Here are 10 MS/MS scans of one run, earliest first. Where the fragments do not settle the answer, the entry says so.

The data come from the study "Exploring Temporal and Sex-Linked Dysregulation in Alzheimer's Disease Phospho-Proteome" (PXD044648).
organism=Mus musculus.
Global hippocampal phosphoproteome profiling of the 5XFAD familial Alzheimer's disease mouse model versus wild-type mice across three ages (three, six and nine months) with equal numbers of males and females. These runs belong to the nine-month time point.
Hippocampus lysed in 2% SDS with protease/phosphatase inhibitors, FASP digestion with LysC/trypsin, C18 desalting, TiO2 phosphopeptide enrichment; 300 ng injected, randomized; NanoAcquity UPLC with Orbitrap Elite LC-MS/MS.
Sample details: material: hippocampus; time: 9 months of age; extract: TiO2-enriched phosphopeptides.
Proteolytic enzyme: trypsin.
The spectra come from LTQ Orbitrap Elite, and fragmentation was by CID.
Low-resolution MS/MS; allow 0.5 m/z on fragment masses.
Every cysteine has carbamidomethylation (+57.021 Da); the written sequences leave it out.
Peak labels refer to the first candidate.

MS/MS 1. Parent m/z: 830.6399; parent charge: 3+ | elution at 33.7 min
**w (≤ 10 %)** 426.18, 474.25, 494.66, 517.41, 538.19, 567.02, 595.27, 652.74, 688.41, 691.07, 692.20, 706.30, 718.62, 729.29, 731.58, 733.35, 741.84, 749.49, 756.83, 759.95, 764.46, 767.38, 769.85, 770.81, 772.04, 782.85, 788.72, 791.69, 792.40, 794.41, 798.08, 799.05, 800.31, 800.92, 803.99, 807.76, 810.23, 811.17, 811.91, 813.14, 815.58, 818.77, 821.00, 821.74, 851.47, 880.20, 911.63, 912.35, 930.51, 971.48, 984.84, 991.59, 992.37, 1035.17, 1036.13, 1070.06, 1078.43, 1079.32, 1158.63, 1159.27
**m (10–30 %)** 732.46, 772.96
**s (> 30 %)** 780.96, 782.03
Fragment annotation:
652.74 y(12)++
772.04 y(6)+
772.96 y(22)+++
803.99 y(16)++
991.59 y(19)++
1078.43 y(21)++
Proposed peptides:
1. SSCSSCSQSGSADGGSTN(+0.98)GCNHER (confidence 70%)
2. SSCSSCSQSGSADGGSTNGCN(+0.98)HER (confidence 10%)
3. other (confidence 20%)
These differ only in where the modification sits.
Species: Mus musculus

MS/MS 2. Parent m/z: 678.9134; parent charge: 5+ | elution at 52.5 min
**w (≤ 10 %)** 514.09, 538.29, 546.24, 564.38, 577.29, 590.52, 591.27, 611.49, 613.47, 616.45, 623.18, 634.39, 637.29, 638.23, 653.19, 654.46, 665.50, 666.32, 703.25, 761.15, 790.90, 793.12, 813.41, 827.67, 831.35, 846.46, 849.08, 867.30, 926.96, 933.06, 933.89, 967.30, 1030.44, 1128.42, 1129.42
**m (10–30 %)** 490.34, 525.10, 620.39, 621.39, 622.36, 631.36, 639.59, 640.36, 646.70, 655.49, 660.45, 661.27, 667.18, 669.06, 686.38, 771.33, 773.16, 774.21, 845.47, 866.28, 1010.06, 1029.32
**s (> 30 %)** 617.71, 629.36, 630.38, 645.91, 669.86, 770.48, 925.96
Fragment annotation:
617.71 y(17)+++
655.49 y(12)++
666.32 y(6)-H2O+
667.18 y(6)-NH3+
686.38 b(15)++
770.48 b(17)++
845.47 b(9)+
846.46 b(9)+ iso1
925.96 y(17)++
933.06 b(20)++
1010.06 y(19)++
Proposed peptides:
1. ASAPRPPPAPADGADPAPVEESEARPDGEGS(+79.97)PSK selected as M+1 (confidence 55%)
2. ASAPRPPPAPADGADPAPVEES(+79.97)EARPDGEGSPSK selected as M+1 (confidence 10%)
3. ASAPRPPPAPADGADPAPVEESEARPDGEGSPS(+79.97)K selected as M+1 (confidence 10%)
4. other (confidence 25%)
These differ only in where the modification sits.

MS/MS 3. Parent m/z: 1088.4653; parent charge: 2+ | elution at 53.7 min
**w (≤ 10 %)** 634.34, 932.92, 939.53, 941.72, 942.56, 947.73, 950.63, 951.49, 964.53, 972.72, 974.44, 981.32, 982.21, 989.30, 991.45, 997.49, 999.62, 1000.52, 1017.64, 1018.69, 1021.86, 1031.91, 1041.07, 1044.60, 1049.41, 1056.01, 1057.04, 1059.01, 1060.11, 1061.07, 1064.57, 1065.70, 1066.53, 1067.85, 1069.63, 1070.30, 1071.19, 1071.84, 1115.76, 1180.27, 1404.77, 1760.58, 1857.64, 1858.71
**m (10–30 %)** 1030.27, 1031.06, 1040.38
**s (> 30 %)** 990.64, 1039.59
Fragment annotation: no assignments
Proposed peptides: unassigned

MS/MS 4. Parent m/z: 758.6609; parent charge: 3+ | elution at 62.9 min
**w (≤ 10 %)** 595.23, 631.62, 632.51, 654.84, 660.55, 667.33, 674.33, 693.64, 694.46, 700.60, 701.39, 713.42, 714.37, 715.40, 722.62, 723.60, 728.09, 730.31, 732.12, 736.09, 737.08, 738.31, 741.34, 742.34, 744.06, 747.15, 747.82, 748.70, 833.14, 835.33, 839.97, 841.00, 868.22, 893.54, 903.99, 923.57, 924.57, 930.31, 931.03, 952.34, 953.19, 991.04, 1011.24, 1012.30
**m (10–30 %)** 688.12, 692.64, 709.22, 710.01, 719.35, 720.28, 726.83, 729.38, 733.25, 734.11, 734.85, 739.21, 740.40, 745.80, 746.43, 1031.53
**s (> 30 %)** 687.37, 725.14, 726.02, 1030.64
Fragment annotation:
733.25 b(12)++
Proposed peptides:
1. RNVPQEES(+79.97)LEDSDVDADFK selected as M+1 (confidence 20%)
2. RNVPQEESLEDS(+79.97)DVDADFK selected as M+1 (confidence 15%)
3. other (confidence 65%)
These differ only in where the modification sits.

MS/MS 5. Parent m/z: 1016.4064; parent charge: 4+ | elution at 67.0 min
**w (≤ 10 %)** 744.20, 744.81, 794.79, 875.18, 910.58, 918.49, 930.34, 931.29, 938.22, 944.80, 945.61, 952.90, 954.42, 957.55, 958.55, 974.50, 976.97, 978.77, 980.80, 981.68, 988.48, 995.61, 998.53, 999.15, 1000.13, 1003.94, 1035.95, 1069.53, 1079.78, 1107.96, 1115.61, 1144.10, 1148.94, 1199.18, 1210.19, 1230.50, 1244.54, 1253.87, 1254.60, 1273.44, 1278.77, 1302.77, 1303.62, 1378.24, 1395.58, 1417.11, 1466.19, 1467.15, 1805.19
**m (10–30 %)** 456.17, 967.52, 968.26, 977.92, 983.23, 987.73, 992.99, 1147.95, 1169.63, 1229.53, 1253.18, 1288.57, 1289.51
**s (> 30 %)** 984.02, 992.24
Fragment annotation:
456.17 y(4)+
744.20 y(19)+++ or y(13)++
875.18 y(22)+++
957.55 b(8)+
981.68 b(18)-H3PO4++
992.24 parent-H3PO4++++
1169.63 y(30)+++
1199.18 y(20)++
1244.54 y(11)-NH3+
1254.60 y(21)-H2O++
1273.44 b(12)+
1395.58 y(23)++
1417.11 b(25)-H3PO4++
Proposed peptides:
1. VVETQWDVSSAAS(+79.97)PES(+79.97)PEECARPEEPAS(+79.97)PEDPPSR (confidence 35%)
2. other (confidence 65%)

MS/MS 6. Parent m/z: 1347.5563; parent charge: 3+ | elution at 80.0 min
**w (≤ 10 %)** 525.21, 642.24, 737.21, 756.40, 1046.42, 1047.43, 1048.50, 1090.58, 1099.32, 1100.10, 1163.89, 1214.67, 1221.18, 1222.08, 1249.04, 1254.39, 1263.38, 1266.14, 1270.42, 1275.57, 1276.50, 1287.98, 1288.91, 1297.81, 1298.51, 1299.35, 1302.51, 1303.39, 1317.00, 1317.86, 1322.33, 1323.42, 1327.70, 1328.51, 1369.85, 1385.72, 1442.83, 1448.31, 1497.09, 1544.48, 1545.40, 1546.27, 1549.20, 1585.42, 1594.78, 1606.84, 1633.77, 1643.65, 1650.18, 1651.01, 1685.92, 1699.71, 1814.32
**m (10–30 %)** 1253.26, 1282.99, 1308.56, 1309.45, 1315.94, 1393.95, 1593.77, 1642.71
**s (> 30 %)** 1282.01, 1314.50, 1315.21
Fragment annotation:
642.24 b(6)+
1046.42 b(10)+
1214.67 y(20)-H3PO4++
1221.18 b(23)++
1253.26 y(9)+
1254.39 y(9)+ iso1
1270.42 y(10)-H3PO4+
1314.50 parent-H3PO4+++
1393.95 b(26)++
1497.09 y(25)++
1545.40 y(27)-H3PO4++
1593.77 y(28)-H3PO4++
1642.71 y(28)++
1650.18 y(29)-H3PO4++
1685.92 y(30)-H3PO4++
Proposed peptides:
1. SPLCLALPGHPGALEGRPEEDEDTEDS(+79.97)EES(+79.97)DEELR selected as M+2 (confidence 65%)
2. SPLCLALPGHPGALEGRPEEDEDT(+79.97)EDSEES(+79.97)DEELR selected as M+2 (confidence 15%)
3. SPLCLALPGHPGALEGRPEEDEDT(+79.97)EDS(+79.97)EESDEELR selected as M+2 (confidence 10%)
These differ only in where the modification sits.
Species: Mus musculus

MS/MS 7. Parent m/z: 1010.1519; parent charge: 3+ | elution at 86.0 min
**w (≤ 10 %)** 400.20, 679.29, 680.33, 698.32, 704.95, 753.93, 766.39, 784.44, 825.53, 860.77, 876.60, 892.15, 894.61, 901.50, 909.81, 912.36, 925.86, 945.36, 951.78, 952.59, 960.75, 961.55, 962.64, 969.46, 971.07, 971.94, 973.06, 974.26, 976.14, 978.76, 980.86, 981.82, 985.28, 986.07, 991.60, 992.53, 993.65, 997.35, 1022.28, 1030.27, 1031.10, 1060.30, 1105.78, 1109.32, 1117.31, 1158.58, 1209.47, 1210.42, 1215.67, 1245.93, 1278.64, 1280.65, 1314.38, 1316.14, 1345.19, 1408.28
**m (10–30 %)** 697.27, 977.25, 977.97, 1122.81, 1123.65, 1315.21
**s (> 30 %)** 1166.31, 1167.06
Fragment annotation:
400.20 b(4)+
697.27 b(7)+
698.32 b(7)+ iso1
766.39 b(8)-H2O+
784.44 b(8)+
977.25 parent-H3PO4+++
1122.81 y(20)++
1166.31 y(21)++
1167.06 y(22)-H3PO4++
1209.47 y(10)+
1215.67 y(22)++
Proposed peptides:
1. GTQLPTVSPSPPVM(+15.99)IPTVPHTEYIEGS(+79.97)P selected as M+1 (confidence 80%)
2. GTQLPTVSPSPPVM(+15.99)IPTVPHTEY(+79.97)IEGSP selected as M+1 (confidence 10%)
3. other (confidence 10%)
These differ only in where the modification sits.
Species: Mus musculus

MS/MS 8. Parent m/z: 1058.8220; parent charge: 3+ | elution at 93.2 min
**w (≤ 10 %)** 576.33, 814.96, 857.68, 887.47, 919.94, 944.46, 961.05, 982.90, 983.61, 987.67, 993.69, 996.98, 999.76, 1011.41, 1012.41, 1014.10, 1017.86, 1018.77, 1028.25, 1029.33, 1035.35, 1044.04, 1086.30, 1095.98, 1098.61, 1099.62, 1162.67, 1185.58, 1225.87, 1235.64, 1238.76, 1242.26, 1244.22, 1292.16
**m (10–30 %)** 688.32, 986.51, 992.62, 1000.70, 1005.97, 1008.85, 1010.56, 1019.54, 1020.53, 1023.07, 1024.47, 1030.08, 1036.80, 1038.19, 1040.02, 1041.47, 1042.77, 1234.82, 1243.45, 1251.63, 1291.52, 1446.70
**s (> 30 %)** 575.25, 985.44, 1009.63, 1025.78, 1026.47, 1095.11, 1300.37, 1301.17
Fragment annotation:
575.25 y(5)+
576.33 y(5)+ iso1
688.32 y(6)+
814.96 y(16)++
985.44 y(9)+
986.51 y(9)+ iso1
1025.78 parent-H3PO4+++
1086.30 b(10)+
1095.11 b(22)++
1098.61 y(10)+
1162.67 b(12)-H3PO4+
1243.45 b(12)-NH3+ or b(25)++
1300.37 b(26)++
Proposed peptides:
1. S(+79.97)PQGLSDTGYSSDGISGSLGEIPSLIPSDEK selected as M+1 (confidence 60%)
2. SPQGLS(+79.97)DTGYSSDGISGSLGEIPSLIPSDEK selected as M+1 (confidence 10%)
3. other (confidence 30%)
These differ only in where the modification sits.

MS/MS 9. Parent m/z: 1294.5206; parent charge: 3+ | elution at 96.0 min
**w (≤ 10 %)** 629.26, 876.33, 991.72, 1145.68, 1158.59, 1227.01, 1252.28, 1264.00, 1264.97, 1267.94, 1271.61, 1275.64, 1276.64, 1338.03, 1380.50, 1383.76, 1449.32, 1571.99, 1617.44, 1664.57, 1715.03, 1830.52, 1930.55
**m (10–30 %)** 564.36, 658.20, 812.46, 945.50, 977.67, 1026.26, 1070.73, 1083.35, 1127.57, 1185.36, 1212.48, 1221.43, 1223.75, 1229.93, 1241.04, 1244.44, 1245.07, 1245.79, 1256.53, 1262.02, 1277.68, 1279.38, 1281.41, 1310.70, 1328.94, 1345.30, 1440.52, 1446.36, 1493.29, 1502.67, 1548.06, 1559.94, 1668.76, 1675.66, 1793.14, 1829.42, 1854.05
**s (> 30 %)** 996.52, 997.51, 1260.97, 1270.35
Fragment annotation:
564.36 y(10)++
658.20 y(6)+
996.52 y(9)+
997.51 y(9)+ iso1
1026.26 y(17)++
1127.57 y(10)+
1185.36 b(10)+
1244.44 a(11)+
1256.53 y(11)+
1260.97 parent-H3PO4+++
1502.67 b(13)+
1548.06 b(26)++
1617.44 b(14)+
Proposed peptides:
1. DNPAFS(+79.97)MLNDSDDDVIYGS(+79.97)DYEEMPLQNGQAIR selected as M+2 (confidence 30%)
2. DNPAFSMLNDS(+79.97)DDDVIYGS(+79.97)DYEEMPLQNGQAIR selected as M+2 (confidence 15%)
3. DNPAFS(+79.97)MLNDSDDDVIYGSDY(+79.97)EEMPLQNGQAIR selected as M+2 (confidence 10%)
4. DNPAFS(+79.97)MLNDSDDDVIY(+79.97)GSDYEEMPLQNGQAIR selected as M+2 (confidence 10%)
5. other (confidence 35%)
These differ only in where the modification sits.

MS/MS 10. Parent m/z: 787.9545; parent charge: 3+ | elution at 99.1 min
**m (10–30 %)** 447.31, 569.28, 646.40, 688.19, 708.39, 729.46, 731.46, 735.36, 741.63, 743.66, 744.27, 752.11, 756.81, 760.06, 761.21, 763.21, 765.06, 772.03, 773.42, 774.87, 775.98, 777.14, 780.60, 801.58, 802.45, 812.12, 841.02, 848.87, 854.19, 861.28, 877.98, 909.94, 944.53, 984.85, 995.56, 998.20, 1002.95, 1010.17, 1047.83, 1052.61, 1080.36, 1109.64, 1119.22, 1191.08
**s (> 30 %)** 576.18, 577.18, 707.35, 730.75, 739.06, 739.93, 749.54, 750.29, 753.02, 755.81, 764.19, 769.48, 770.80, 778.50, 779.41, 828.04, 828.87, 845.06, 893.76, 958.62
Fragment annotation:
447.31 y(4)+
576.18 y(5)+
707.35 y(6)+
708.39 y(6)+ iso1
761.21 b(6)+
778.50 y(7)+
779.41 b(14)-H3PO4++
801.58 y(14)++
845.06 b(15)-H3PO4++
893.76 b(15)++
958.62 b(16)++
984.85 y(17)++
Proposed peptides:
1. S(+79.97)PESLS(+79.97)S(+79.97)PAMEDLAMEWGGK (confidence 35%)
2. S(+79.97)PES(+79.97)LSS(+79.97)PAMEDLAMEWGGK (confidence 30%)
3. SPES(+79.97)LS(+79.97)S(+79.97)PAMEDLAMEWGGK (confidence 5%)
4. other (confidence 30%)
These differ only in where the modification sits.